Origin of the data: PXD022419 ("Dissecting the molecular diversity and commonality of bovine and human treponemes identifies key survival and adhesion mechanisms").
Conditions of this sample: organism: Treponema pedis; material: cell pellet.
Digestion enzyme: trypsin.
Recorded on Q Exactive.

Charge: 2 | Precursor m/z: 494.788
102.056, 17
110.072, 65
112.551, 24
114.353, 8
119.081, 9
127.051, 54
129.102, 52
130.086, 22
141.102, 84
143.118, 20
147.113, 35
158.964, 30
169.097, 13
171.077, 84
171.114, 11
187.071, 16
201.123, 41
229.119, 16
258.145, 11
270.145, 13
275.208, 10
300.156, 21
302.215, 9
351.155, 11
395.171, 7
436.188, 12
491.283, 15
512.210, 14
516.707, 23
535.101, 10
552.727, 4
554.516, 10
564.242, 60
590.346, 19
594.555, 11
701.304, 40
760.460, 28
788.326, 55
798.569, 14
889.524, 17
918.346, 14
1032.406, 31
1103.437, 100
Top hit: VEAVVTDKK - high, 99%
Mods: none
Molecular formula: C43H77N11O15
Explained intensity: 24%
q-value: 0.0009
Protein: NADH oxidase (TPE_0842, S5ZYX1)
Observed mass: 987.561 Da
Annotated peaks: y1 = 147.11; y2 = 275.21; y4 = 491.28; y5 = 590.35; y7 = 760.46; b2 = 229.12; b3 = 300.16; y1-H2O = 129.10; y1-NH3 = 130.09; a2 = 201.12; imm(E) = 102.06